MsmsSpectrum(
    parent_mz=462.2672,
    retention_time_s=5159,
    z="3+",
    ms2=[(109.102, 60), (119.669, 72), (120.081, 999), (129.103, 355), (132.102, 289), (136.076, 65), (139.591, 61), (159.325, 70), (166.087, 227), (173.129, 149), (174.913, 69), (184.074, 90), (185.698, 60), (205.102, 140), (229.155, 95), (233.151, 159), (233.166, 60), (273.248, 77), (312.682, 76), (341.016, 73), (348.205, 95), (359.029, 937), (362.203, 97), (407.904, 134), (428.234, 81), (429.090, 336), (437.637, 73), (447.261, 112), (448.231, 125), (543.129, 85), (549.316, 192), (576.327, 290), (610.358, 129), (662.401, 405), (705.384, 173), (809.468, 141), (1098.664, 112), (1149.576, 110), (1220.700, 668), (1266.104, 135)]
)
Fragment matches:
120.081 immonium F
166.087 y1
362.203 b6++
448.231 b4
549.316 y4
576.327 b5
610.358 b10++
662.401 y5
705.384 b6-H2O
809.468 y6
Ranking:
1) SRFGKFIRINF (confidence 99%)
Modifications: none | Calculated mass: 1383.7775 Da | Precursor error: +1.6 ppm | Explained intensity: 36% | Cleavages seen: 5 of 10 | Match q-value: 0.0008 | Precursor neutral mass: 1383.780 Da

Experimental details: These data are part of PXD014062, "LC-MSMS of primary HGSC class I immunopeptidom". The sample material stems from Homo sapiens. The sample: material: ovarian tumor tissue; clinical group: high-grade serous ovarian carcinoma; extract: MHC class I immunoprecipitated peptides (W6/32). Protease treatment was omitted before the peptides were measured. Instrument: Q Exactive HF.